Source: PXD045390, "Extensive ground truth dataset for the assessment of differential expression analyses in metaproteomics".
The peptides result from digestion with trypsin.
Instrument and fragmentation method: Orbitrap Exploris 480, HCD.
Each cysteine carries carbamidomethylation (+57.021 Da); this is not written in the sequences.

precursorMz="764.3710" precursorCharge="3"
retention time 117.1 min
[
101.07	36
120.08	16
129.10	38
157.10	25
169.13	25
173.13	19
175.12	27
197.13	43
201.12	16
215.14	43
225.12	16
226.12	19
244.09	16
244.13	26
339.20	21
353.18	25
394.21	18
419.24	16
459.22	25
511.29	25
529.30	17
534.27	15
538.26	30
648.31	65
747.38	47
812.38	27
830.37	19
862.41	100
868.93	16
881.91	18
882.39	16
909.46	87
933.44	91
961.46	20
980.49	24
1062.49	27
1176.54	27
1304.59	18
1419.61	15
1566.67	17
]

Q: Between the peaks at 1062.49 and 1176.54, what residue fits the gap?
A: That is a gap of 114.05, so it matches asparagine (N) (residue mass 114.04).

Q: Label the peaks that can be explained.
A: 175.12 y(1) | 419.24 y(3) | 534.27 y(4) | 648.31 y(5) | 747.38 y(6) | 862.41 y(7) | 933.44 y(8) | 1062.49 y(9) | 1176.54 y(10) | 1304.59 y(12) | 1419.61 y(13) | 1566.67 y(14) | 881.91 y(16)++ | 157.10 b(2) | 244.13 b(3) | 529.30 b(6) | 226.12 b(3)-H2O | 339.20 b(4)-H2O | 511.29 b(6)-H2O | 129.10 a(2) | 169.13 int. PV-CO | 173.13 int. SI-CO | 197.13 int. PV | 201.12 int. SI | 244.09 int. NE | 459.22 int. PVFD | 120.08 imm(F)

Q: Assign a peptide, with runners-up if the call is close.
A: GVSIATPVFDGANEADVNDMLR
Confidence: 0.99

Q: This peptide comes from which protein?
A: DNA-directed RNA polymerase subunit beta (rpoB, Q1MIE9, Rhizobium johnstonii), residues 1201 to 1222 (not unique: other genes encoding it, 1).

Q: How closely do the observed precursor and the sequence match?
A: theoretical_mz=764.3706; error=+0.5 ppm.